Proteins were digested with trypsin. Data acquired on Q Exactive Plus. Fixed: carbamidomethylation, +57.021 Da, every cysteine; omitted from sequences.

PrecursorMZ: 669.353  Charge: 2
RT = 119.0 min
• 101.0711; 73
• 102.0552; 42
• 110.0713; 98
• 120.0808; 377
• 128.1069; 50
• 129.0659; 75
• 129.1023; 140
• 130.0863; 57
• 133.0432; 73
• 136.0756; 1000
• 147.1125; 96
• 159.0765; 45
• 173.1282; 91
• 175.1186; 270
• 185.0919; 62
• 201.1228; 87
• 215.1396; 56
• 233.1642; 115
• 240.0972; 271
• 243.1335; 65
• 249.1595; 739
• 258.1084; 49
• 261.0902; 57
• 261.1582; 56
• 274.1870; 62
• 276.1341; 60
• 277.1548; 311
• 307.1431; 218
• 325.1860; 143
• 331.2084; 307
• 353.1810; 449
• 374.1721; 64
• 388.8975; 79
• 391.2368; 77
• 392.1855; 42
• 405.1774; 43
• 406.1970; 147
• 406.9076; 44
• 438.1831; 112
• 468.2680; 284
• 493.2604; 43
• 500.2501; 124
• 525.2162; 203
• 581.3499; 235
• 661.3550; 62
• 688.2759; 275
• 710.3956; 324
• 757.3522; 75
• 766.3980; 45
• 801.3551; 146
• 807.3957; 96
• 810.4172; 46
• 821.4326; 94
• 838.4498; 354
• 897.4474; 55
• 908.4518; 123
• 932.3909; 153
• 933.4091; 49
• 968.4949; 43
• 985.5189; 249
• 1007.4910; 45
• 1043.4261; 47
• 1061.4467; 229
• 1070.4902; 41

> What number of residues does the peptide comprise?
11 amino acid residues.

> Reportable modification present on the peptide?
Yes, the peptide carries cyclisation to pyroglutamate on the N-terminus.

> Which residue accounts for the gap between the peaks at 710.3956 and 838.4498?
The spacing comes out at 128.0542. That corresponds to glutamine (Q), residue mass 128.0586.

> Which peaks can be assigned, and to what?
- 101.0711: imm(Q)
- 102.0552: imm(E)
- 110.0713: imm(H)
- 120.0808: imm(F)
- 175.1186: y1
- 240.0972: b2
- 274.1870: y2
- 325.1860: a3
- 331.2084: y3
- 353.1810: b3
- 405.1774: FQE internal
- 468.2680: y4
- 493.2604: y8^2+
- 500.2501: b4
- 581.3499: y5
- 710.3956: y6
- 757.3522: b6
- 821.4326: y7-NH3
- 838.4498: y7
- 968.4949: y8-NH3
- 985.5189: y8
- 1007.4910: b8

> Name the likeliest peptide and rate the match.
[-17.0265]-QQLFQELHGVR
Probability: 0.99
Another precursor seems to contribute: YLEMIYSMCK/2 at m/z 669.30, with y1 147.1125, b2 277.1548, y2 307.1431, b3 406.1970, y3 438.1831, y4 525.2162, y5 688.2759, y8 1061.4467